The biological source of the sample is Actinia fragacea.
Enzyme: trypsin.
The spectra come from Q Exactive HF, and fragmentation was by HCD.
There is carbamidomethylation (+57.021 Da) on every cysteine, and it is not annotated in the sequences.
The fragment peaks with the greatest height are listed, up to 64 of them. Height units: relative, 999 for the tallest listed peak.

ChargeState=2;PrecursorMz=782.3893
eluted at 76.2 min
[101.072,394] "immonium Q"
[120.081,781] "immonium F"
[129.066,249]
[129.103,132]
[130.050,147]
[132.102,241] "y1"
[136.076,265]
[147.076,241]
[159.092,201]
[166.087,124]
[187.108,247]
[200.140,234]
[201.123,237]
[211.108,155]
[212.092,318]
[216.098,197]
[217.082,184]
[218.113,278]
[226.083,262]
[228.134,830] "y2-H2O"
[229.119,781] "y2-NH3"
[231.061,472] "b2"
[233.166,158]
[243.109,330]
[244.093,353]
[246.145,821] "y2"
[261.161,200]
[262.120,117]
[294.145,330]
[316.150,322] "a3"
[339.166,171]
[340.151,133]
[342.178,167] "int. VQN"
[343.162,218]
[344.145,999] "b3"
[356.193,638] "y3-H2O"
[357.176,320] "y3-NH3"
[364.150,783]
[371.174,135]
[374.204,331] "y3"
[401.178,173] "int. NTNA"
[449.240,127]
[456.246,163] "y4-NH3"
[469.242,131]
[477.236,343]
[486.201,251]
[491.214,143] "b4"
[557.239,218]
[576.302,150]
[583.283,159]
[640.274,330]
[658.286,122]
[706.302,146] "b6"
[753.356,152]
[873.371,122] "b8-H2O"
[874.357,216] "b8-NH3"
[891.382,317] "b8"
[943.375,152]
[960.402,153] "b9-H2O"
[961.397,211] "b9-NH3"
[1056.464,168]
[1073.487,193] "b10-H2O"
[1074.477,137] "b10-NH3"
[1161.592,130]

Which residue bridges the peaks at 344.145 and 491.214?
Gap: 147.069 | Match: phenylalanine (F) | Residue mass: 147.068

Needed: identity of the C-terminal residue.
Leucine or isoleucine [L/I].

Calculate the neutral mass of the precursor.
Computed: 1562.764 Da. Method: (m/z − 1.00728) × 2.

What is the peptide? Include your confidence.
DDLFNTNASIVQNL
Confidence in the match: almost certain

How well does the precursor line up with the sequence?
Error +4.1 ppm vs. calculated m/z 782.3861.

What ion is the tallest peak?
m/z 344.145 is identified as b3, representing the first 3 residues (DDL), charge 1+.

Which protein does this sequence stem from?
Malate dehydrogenase (LOC116287870, A0A6P8H4G2, Actinia tenebrosa), residues 116 to 129.

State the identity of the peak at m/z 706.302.
m/z 706.302: b6, the first 6 residues (DDLFNT), charge 1+.